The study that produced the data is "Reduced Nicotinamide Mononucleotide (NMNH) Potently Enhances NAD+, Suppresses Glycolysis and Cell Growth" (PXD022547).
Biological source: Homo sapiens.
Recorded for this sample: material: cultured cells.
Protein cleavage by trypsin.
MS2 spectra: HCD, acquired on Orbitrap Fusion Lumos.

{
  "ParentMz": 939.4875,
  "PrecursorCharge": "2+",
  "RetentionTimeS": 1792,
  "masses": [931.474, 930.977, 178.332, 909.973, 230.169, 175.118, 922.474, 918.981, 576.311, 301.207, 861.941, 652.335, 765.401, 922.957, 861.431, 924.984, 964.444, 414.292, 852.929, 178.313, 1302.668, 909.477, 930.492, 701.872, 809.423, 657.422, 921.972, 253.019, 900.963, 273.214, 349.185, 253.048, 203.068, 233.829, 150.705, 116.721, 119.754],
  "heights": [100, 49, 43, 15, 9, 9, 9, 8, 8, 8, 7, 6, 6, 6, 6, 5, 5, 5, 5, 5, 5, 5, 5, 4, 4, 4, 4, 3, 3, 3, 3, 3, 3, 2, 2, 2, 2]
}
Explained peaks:
mz,ion
931.474,p-17^2+ isotope
930.977,p-17^2+
230.169,intact tag
175.118,y1
576.311,y5
301.207,b1
765.401,b11^2+
964.444,y8
414.292,b2
1302.668,b9
930.492,p-18^2+
657.422,b4
273.214,a1
349.185,y3
Best candidate: [+229.1629]-ALSRQEMQEVQSSR (confidence 99%)
Theoretical neutral mass: 1876.9628 Da; Explained intensity: 59%; Protein's organism: Homo sapiens; Precursor neutral mass: 1876.960 Da